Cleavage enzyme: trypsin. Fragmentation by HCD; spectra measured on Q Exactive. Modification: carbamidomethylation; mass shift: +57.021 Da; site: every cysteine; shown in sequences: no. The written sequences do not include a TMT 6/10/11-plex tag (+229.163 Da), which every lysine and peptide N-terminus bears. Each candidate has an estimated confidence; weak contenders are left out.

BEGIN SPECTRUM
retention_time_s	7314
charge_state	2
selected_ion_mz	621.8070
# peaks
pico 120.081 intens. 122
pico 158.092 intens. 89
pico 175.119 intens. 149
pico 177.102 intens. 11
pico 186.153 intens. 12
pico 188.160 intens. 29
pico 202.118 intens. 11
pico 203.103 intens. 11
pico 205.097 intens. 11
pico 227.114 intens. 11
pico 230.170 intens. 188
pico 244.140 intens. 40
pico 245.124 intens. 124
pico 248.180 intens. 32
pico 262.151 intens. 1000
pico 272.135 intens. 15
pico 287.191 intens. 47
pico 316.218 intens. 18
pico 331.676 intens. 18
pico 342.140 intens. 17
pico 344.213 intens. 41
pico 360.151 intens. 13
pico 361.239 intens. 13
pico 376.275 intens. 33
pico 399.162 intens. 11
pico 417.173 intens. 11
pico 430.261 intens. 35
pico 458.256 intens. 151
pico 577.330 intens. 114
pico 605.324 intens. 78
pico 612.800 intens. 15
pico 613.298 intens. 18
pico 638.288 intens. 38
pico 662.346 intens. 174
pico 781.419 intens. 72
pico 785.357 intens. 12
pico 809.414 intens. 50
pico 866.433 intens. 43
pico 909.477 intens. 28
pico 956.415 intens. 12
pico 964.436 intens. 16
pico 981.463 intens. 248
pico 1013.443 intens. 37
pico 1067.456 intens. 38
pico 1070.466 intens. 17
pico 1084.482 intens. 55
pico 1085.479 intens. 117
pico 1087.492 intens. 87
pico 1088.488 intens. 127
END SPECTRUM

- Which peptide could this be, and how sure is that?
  {"GGNFGFGDSR": "99%"}

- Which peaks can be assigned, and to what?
  y(1)	175.119
y(2)	262.151
y(6)	638.288
y(7)	785.357
y(9)	956.415
b(1)	287.191
b(2)	344.213
b(3)	458.256
b(4)	605.324
b(5)	662.346
b(6)	809.414
b(7)	866.433
b(8)	981.463
y(1)-NH3	158.092
y(2)-H2O	244.140
y(2)-NH3	245.124
y(3)-NH3	360.151
y(4)-NH3	417.173
b(8)-NH3	964.436
a(2)	316.218
a(3)	430.261
a(4)	577.330
a(6)	781.419
precursor-H2O²⁺	612.800
precursor-NH3²⁺	613.298
int. FG-CO	177.102
int. FG	205.097
imm. F	120.081
whole tag	230.170

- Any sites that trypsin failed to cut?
  No missed sites.